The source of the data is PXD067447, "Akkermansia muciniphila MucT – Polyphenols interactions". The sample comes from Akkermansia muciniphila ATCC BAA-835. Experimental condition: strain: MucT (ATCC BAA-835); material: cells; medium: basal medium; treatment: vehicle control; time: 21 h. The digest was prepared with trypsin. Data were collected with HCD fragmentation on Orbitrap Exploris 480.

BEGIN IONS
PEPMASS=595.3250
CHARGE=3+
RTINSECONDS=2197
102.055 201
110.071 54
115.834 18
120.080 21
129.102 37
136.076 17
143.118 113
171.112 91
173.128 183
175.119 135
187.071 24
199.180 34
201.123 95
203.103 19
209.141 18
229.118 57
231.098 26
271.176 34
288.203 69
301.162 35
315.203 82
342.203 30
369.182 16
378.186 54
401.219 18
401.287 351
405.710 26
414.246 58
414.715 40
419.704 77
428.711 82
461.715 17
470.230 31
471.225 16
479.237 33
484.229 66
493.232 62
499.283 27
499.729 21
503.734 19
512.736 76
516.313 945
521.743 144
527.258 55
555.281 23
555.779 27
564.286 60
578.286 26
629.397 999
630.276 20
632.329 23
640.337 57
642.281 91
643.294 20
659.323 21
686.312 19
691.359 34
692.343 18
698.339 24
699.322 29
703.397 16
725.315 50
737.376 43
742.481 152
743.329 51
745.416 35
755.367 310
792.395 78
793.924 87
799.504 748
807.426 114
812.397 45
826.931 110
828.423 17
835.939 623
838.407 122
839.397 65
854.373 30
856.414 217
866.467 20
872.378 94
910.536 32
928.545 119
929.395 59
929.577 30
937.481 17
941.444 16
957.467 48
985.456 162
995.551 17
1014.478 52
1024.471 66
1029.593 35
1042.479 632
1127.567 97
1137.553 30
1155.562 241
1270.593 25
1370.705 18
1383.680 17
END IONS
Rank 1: IGSRPEDTEGLIDLLR
Confidence: 99%
Modified residues: none
Formula: C76H130N22O27
Precursor mass error: +3.1 ppm
Bond coverage: 13 of 15
Source protein: Phosphoesterase RecJ domain protein (Amuc_0750, B2UQ51)
Protein positions: 241-256
Protein's organism: Akkermansia muciniphila
Order not shown by the fragments: S3-R4, P5-E6
Annotated peaks: [(175.119, "y1"), (288.203, "y2"), (401.287, "y3"), (516.313, "y4"), (629.397, "y5"), (315.203, "y5^2+"), (742.481, "y6"), (799.504, "y7"), (928.545, "y8"), (1029.593, "y9"), (1370.705, "y12"), (807.426, "y14^2+"), (835.939, "y15^2+"), (171.112, "b2"), (414.246, "b4"), (640.337, "b6"), (755.367, "b7"), (378.186, "b7^2+"), (856.414, "b8"), (428.711, "b8^2+"), (985.456, "b9"), (493.232, "b9^2+"), (1042.479, "b10"), (521.743, "b10^2+"), (1155.562, "b11"), (578.286, "b11^2+"), (1383.680, "b13"), (692.343, "b13^2+"), (271.176, "y2-NH3"), (499.283, "y4-NH3"), (910.536, "y8-H2O"), (826.931, "y15-H2O^2+"), (369.182, "b7-H2O^2+"), (838.407, "b8-H2O"), (419.704, "b8-H2O^2+"), (484.229, "b9-H2O^2+"), (1024.471, "b10-H2O"), (512.736, "b10-H2O^2+"), (1137.553, "b11-H2O"), (143.118, "a2"), (828.423, "a8"), (957.467, "a9"), (1014.478, "a10"), (1127.567, "a11"), (187.071, "int EG"), (201.123, "int ID-CO"), (203.103, "int TE-CO"), (229.118, "int ID"), (231.098, "int TE"), (301.162, "int GSR"), (342.203, "int LID"), (102.055, "imm. E")]